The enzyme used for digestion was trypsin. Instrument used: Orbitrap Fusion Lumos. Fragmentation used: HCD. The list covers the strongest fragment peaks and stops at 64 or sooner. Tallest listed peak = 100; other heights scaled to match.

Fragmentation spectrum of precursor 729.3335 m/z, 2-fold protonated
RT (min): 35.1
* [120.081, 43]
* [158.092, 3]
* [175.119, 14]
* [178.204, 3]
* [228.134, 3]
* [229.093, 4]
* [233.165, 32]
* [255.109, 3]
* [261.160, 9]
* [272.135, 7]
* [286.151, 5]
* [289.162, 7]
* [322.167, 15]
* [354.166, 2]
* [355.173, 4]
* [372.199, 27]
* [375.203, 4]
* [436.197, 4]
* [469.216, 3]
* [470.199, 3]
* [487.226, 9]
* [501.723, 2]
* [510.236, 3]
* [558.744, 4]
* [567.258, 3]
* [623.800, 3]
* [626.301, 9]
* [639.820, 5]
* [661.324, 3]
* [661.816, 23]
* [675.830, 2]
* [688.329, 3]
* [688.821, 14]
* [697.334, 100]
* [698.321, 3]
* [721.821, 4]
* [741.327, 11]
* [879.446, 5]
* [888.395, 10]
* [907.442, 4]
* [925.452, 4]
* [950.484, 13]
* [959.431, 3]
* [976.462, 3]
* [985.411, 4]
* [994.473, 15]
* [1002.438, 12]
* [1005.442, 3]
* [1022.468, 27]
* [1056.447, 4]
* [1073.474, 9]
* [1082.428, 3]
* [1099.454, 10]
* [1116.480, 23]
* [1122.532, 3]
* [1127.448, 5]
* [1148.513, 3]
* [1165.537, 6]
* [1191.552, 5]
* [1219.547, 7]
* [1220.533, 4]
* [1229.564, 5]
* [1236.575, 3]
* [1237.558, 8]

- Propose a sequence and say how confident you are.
  1) FLNNFDRDM[Oxidation]NR	99%

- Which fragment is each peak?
  imm F: 120.081
y(1)-NH3: 158.092
y(1): 175.119
a(2): 233.165
b(2): 261.160
y(2)-NH3: 272.135
y(2): 289.162
y(5)-CH4SO²⁺: 322.167
y(5)²⁺: 354.166
y(3)-CH4SO: 372.199
b(3): 375.203
y(3): 436.197
y(4)-CH4SO: 487.226
parent-CH4SO²⁺: 697.334
a(7): 879.446
b(7): 907.442
a(8): 994.473
b(8)-NH3: 1005.442
b(8): 1022.468
b(10)-CH4SO: 1219.547

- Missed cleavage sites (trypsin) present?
  1 in total, after R7.

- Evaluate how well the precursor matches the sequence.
  The calculated m/z is 729.3331, so the error is +0.5 ppm.